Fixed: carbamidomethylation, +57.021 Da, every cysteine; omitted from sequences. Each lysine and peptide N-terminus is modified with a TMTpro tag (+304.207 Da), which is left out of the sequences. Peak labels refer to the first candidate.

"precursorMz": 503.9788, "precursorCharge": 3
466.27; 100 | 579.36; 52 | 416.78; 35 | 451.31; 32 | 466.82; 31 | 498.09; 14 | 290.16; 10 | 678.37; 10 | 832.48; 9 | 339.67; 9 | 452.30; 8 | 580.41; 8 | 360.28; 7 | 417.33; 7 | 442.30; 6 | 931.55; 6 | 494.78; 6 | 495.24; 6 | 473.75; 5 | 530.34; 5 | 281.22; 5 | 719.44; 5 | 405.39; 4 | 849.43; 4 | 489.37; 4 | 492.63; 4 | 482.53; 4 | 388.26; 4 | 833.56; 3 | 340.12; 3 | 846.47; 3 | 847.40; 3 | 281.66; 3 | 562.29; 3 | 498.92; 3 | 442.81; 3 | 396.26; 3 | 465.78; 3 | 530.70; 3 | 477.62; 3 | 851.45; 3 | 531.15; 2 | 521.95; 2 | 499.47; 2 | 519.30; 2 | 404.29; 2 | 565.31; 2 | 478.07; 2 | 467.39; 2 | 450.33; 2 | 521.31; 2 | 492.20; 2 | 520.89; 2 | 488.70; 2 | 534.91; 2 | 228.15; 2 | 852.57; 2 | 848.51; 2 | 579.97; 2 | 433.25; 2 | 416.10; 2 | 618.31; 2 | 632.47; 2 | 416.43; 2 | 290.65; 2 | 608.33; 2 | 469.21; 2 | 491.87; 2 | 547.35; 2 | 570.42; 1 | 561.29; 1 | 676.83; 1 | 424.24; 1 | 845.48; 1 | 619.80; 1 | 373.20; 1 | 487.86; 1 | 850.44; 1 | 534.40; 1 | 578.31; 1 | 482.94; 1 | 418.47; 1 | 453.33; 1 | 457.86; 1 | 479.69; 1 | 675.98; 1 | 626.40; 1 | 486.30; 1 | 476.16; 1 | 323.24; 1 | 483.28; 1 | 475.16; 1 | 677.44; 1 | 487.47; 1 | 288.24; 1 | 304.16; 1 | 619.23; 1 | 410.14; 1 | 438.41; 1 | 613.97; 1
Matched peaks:
451.31	y1
579.36	y2
290.16	y2 2+
678.37	y3
339.67	y3 2+
396.26	y4 2+
719.44	b4
360.28	b4 2+
832.48	b5
416.78	b5 2+
931.55	b6
466.27	b6 2+
530.34	b7 2+
562.29	y2-NH3
498.09	p-H2O 3+
452.30	y1 isotope
833.56	b5 isotope
Candidate: SQQALVQK - 0.60
Measured neutral mass: 1508.915 Da

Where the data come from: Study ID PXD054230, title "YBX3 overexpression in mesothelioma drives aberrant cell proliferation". Source organism: Homo sapiens. Experimental condition: material: cultured cells; mixed conditions: mesothelioma patient-derived cell lines 7T, 8T, 13T and healthy primary control cells. Protease: trypsin. Fragmentation by CID; spectra measured on Orbitrap Fusion Lumos. Fragment m/z values are accurate only to about 0.5.